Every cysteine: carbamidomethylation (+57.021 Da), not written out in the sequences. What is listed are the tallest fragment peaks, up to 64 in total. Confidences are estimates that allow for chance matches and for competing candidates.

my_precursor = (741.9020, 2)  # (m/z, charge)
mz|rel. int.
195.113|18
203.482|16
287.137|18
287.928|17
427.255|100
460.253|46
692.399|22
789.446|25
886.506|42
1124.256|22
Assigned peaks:
ion	m/z
y4	427.255
y7	692.399
y8	789.446
y9	886.506
b3	287.137
internal-PP	195.113
internal-PPPPA	460.253
First choice: GTQNPVPPPPAPPLT
Assignment confidence: 0.90
Modified residues: none | Calculated monoisotopic mass: 1481.7878 Da | Precursor error: +1.1 ppm | Explained intensity: 83% | Cleavages seen: 5 of 14 | Measured neutral mass: 1481.789 Da | Termini: one end was not made by the enzyme | Order not shown by the fragments: G1-Q3, N4-V6, P9-A11, P12-T15

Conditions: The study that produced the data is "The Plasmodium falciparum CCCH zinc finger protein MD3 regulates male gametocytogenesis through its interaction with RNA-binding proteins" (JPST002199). The sample: organism: Plasmodium falciparum. Digested with trypsin. Fragmentation used: HCD.